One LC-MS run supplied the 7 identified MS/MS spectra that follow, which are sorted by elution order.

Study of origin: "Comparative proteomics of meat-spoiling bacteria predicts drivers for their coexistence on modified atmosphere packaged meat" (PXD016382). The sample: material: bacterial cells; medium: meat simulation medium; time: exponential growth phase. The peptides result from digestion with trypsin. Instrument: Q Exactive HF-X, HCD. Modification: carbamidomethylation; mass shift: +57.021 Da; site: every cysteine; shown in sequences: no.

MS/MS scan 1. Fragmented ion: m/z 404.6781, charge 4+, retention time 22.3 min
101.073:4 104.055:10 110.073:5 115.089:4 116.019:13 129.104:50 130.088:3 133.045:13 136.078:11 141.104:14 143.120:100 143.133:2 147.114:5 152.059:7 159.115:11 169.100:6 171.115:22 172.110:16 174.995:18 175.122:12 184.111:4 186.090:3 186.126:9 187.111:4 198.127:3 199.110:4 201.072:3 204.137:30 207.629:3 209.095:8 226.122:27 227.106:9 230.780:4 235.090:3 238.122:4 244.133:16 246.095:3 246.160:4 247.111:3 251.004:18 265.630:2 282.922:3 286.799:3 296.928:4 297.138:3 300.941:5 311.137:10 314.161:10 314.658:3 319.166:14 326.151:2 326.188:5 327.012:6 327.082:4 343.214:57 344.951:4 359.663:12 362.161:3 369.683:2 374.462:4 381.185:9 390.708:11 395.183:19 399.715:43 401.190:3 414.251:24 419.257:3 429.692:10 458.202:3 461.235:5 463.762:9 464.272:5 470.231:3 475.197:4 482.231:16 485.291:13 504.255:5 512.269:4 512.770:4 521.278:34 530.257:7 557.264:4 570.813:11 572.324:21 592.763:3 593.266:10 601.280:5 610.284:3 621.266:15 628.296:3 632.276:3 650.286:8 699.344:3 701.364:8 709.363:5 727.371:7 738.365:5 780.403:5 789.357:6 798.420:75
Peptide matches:
  SHHVCPACGQYDGK, 99%
Modified residues: only the fixed ones
Annotated peaks:
mz,ion
147.11,y1
204.14,y2
319.17,y3
482.23,y4
362.16,b3
461.24,b4
621.27,b5
311.14,b5 2+
359.66,b6 2+
789.36,b7
395.18,b7 2+
475.20,b8 2+
129.10,y1-H2O
130.09,y1-NH3
186.13,y2-H2O
187.11,y2-NH3
593.27,y5-NH3
297.14,y5-NH3 2+
650.29,y6-NH3
101.07,imm(Q)
110.07,imm(H)
133.05,imm(C(cam))
136.08,imm(Y)
Looks chimeric with: AVDKPESAAPAR, charge 3, m/z 404.56; its peaks: b2 171.12, y1 175.12, y2 246.16, y3 343.21, y4 414.25, y5 485.29, y6 572.32, y7 701.36, b7 727.37, y8 798.42

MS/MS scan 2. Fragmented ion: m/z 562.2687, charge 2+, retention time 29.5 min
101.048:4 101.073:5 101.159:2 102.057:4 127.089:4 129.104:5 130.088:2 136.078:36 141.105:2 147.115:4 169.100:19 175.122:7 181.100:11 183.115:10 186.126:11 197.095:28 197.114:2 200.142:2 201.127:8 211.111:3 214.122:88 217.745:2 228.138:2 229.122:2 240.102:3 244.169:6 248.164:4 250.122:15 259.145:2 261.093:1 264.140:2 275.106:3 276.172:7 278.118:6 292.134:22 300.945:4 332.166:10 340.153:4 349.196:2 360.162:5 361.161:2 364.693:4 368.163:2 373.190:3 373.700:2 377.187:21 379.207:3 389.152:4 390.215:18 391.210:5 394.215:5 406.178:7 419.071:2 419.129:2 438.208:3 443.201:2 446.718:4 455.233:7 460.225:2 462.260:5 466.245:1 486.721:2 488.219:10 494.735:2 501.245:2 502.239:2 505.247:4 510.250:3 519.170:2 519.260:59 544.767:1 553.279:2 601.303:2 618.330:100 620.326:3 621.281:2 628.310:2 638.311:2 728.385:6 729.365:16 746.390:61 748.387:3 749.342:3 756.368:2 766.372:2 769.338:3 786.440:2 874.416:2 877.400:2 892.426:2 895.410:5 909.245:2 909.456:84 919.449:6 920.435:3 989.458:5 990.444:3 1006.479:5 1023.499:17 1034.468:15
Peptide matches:
  EVEQQMMTK, 90%
Modified residues: none
Source protein: Chorismate synthase (aroC, A0A2R8A3T9)
Annotated peaks:
mz,ion
147.12,y1
248.16,y2
379.21,y3
510.25,y4
638.31,y5
766.37,y6
895.41,y7
229.12,b2
129.10,y1-H2O
130.09,y1-NH3
621.28,y5-NH3
749.34,y6-NH3
877.40,y7-H2O
211.11,b2-H2O
340.15,b3-H2O
102.06,a1
201.13,a2
101.07,imm(Q)
Looks chimeric with: VNYQVENTR, charge 2, m/z 561.79; its peaks: y1 175.12, b2 214.12, y2 276.17, b3 377.19, y3 390.22, b4 505.25, y4 519.26, y5 618.33, y6 746.39, y7 909.46, y8 1023.50

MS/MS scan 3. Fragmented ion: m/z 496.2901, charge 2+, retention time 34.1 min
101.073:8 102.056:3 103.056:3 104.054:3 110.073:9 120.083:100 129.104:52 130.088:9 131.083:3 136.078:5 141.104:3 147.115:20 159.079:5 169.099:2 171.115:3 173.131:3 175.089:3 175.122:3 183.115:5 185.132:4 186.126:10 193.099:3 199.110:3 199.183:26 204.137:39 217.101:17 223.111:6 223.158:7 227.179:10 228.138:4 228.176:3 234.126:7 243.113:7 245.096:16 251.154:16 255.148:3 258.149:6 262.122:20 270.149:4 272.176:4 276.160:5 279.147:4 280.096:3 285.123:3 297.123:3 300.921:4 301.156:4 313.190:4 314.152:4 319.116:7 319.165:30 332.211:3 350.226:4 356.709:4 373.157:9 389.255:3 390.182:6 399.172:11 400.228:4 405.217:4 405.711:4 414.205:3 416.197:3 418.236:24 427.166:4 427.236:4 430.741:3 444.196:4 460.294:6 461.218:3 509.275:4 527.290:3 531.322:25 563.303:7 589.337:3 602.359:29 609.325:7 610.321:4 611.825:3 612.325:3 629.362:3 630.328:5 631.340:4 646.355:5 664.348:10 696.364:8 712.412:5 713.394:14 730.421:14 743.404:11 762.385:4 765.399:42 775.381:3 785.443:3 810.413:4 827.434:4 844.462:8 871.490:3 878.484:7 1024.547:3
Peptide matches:
  ILTTYQPR, 90%
Modified residues: none
Annotated peaks:
mz,ion
175.12,y1
272.18,y2
563.30,y4
664.35,y5
765.40,y6
878.48,y7
227.18,b2
255.15,y2-NH3
430.74,y7-H2O 2+
199.18,a2
101.07,imm(Q)
136.08,imm(Y)
Looks chimeric with: FNQALVDGK, charge 2, m/z 496.27; its peaks: y1 147.12, y2 204.14, b2 262.12, y3 319.17, b3 390.18, y4 418.24, b4 461.22, y5 531.32, y6 602.36, y7 730.42, y8 844.46

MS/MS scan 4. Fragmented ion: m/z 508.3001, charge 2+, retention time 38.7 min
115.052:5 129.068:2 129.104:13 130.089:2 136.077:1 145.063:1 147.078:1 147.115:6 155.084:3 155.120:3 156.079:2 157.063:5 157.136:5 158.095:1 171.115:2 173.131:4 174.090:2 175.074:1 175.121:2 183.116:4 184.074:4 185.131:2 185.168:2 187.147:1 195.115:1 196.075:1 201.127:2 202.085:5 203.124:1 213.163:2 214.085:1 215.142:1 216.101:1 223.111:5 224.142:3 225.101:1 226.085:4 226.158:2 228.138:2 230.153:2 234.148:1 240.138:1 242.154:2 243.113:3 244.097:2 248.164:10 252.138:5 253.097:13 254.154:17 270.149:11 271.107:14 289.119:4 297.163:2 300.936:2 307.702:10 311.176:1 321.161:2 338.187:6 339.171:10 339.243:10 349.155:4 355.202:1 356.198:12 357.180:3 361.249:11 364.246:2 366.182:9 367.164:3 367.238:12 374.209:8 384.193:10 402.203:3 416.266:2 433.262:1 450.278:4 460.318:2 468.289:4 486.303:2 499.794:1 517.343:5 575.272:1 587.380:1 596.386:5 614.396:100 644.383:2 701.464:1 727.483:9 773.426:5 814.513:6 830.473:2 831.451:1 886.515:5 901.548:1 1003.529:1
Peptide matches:
  GGSSLPGVITK, 99%
Modified residues: none
Source protein: Lipid II isoglutaminyl synthase (glutamine-hydrolyzing) subunit MurT (murT, A0A5F0MXP9)
Annotated peaks:
mz,ion
147.12,y1
248.16,y2
361.25,y3
460.32,y4
517.34,y5
614.40,y6
307.70,y6 2+
727.48,y7
364.25,y7 2+
814.51,y8
901.55,y9
115.05,b2
202.09,b3
289.12,b4
402.20,b5
129.10,y1-H2O
130.09,y1-NH3
230.15,y2-H2O
596.39,y6-H2O
184.07,b3-H2O
271.11,b4-H2O
384.19,b5-H2O
174.09,a3
374.21,a5
145.06,int(GS)
147.08,int(SS-CO)
155.08,int(PG)
157.06,int(SS-H2O)
173.13,int(SL-CO)
175.07,int(SS)
183.12,int(SL-H2O)
185.17,int(VI-CO)
187.15,int(IT-CO)
201.13,int(SL)
213.16,int(VI)
215.14,int(IT)
254.15,int(PGV)
355.20,int(SLPG)
367.24,int(LPGV)
468.29,int(PGVIT)
Looks chimeric with: KLELDQLR, charge 2, m/z 507.81; its peaks: y1 175.12, y3 416.27, y5 644.38, y6 773.43, y7 886.52

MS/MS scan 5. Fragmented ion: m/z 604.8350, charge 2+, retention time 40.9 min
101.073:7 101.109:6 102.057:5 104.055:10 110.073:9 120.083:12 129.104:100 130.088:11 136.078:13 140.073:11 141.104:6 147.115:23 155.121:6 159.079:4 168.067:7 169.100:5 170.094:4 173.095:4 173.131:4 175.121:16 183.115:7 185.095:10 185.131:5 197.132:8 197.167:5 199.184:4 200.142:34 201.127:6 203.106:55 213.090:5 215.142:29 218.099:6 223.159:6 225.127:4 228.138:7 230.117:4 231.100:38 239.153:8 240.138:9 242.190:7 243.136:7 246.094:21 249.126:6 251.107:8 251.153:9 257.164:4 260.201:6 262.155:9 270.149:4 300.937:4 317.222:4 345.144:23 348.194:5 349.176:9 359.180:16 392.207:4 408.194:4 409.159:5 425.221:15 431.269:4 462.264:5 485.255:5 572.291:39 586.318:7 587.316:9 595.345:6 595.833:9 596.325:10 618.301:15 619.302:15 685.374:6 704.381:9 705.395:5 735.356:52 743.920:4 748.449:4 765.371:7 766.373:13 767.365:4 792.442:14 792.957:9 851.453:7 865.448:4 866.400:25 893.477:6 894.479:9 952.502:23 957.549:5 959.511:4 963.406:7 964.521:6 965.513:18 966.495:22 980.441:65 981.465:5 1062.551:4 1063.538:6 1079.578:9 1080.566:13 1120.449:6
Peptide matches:
  KQTFSWNGLK, 90%
Modified residues: none
Source protein: Antiholin LrgA (CKN69_10145, A0A2R8A0A0)
Annotated peaks:
mz,ion
147.12,y1
260.20,y2
317.22,y3
431.27,y4
704.38,y6
851.45,y7
952.50,y8
1080.57,y9
257.16,b2
1062.55,b9
129.10,y1-H2O
130.09,y1-NH3
242.19,y2-H2O
1063.54,y9-NH3
239.15,b2-H2O
240.14,b2-NH3
101.11,a1
595.83,precursor-H2O 2+
596.33,precursor-NH3 2+
101.07,imm(Q)
120.08,imm(F)
Looks chimeric with: TENMYFYSR, charge 2, m/z 605.77; its peaks: y1 175.12, b2 231.10, y2 262.16, b3 345.14, y3 425.22, y4 572.29, y5 735.36, y6 866.40, y7 980.44

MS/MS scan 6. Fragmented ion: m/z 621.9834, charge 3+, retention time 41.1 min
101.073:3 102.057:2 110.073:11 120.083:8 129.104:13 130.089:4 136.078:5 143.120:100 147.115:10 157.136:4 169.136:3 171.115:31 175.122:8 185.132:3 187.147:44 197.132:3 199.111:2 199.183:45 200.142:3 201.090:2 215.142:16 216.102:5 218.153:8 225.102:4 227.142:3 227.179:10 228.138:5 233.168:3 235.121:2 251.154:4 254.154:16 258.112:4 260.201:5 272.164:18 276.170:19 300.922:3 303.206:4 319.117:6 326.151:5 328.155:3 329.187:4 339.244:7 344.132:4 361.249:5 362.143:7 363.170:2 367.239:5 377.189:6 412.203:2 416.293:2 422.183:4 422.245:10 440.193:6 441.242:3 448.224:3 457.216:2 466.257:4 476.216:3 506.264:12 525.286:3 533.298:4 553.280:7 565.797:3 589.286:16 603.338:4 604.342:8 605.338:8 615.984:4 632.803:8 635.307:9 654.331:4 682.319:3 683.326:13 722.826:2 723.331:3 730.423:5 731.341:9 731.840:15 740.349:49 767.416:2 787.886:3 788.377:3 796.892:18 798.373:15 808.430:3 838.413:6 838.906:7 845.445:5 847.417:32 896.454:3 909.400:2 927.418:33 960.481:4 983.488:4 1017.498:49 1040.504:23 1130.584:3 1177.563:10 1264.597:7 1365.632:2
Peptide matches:
  GITINTSHIEYETETR, 99%
Modified residues: none
Source protein: Elongation factor Tu (tuf, A0A2R7ZTT3)
Annotated peaks:
mz,ion
175.12,y1
276.17,y2
506.26,y4
635.31,y5
798.37,y6
927.42,y7
1040.50,y8
1177.56,y9
589.29,y9 2+
1264.60,y10
632.80,y10 2+
683.33,y11 2+
740.35,y12 2+
796.89,y13 2+
847.42,y14 2+
171.12,b2
272.16,b3
909.40,y7-H2O
731.34,y12-H2O 2+
731.84,y12-NH3 2+
787.89,y13-H2O 2+
788.38,y13-NH3 2+
838.41,y14-H2O 2+
838.91,y14-NH3 2+
254.15,b3-H2O
367.24,b4-H2O
143.12,a2
615.98,precursor-H2O 3+
187.15,int(IT-CO)
197.13,int(IT-H2O)
200.14,int(IN-CO)
215.14,int(IT)
216.10,int(NT)
225.10,int(SH)
228.14,int(IN)
251.15,int(HI)
326.15,int(TSH)
329.19,int(TIN)
440.19,int(NTSH)
102.06,imm(E)
110.07,imm(H)
136.08,imm(Y)
Looks chimeric with: LIGDDGEQLGVK, charge 2, m/z 622.34; its peaks: y1 147.12, b2 227.18, y3 303.21, y4 416.29, y7 730.42, y8 845.45, y9 960.48, y10 1017.50, y11 1130.58

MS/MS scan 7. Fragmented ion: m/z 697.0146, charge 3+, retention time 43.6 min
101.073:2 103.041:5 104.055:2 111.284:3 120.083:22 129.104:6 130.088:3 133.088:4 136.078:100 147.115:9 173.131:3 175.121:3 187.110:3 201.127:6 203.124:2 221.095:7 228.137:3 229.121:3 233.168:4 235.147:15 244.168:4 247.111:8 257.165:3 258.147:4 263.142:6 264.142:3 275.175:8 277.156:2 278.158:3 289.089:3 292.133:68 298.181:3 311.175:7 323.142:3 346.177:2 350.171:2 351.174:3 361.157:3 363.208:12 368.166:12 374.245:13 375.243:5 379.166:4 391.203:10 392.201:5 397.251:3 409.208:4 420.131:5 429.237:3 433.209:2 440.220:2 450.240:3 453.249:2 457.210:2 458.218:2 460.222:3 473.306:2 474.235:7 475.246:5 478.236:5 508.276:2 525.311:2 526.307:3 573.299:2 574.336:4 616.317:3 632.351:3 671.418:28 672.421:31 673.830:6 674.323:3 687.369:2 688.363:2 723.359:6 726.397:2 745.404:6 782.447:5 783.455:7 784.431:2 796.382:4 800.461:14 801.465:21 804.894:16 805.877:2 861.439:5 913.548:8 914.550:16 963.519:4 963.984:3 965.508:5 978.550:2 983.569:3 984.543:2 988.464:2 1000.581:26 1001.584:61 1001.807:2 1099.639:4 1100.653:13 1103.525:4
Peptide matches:
  YGFIYVDKDNEGNGTLQR, 99%
Modified residues: none
Source protein: 6-phospho-beta-glucosidase (MX635_08905, A0AAW8RBZ5)
Annotated peaks:
mz,ion
175.12,y1
574.34,y5
745.40,y7
1103.53,y10
616.32,y11 2+
673.83,y12 2+
723.36,y13 2+
804.89,y14 2+
861.44,y15 2+
221.10,b2
368.17,b3
796.38,y14-NH3 2+
101.07,imm(Q)
120.08,imm(F)
136.08,imm(Y)
Looks chimeric with: GAYVSIEPTVVQK, charge 2, m/z 695.89; its peaks: y1 147.12, y2 275.18, b3 292.13, y3 374.25, b4 391.20, b5 478.24, y6 671.42, y7 800.46, y8 913.55, y9 1000.58